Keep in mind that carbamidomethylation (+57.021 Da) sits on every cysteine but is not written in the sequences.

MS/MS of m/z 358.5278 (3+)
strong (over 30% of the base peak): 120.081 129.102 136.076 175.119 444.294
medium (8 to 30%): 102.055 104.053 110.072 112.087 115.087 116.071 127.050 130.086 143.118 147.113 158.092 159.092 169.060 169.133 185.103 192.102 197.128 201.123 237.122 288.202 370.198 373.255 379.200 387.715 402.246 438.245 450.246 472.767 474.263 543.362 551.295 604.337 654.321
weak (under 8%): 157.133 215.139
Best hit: EGLRTDNIR [99%]
Theoretical neutral mass: 1072.5625 Da; Explained intensity: 31%; Backbone bonds with an ion: 5 of 8; Source protein: Cilia- and flagella-associated protein 184 (CFAP184, Q2M329); Position in protein: 486-494; Taxon: Homo sapiens; Observed mass: 1072.562 Da; Order not fixed by the main ion series: G2-L3, R4-D6
Labelled peaks:
m/z 175.119: y1
m/z 288.202: y2
m/z 402.246: y3
m/z 387.715: y6^2+
m/z 472.767: y8^2+
m/z 158.092: y1-NH3
m/z 379.200: y6-NH3^2+
m/z 169.060: b2-H2O
m/z 438.245: b4-H2O
m/z 654.321: b6-H2O
m/z 102.055: a1
m/z 112.087: imm(R-NH3)

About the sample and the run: Sampled organism(s): Homo sapiens. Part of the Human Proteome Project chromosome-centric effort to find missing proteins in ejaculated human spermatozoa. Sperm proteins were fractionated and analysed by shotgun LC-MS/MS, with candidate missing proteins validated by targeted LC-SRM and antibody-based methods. The sample: material: ejaculated spermatozoa. The digestion used trypsin. Dissociation method: HCD.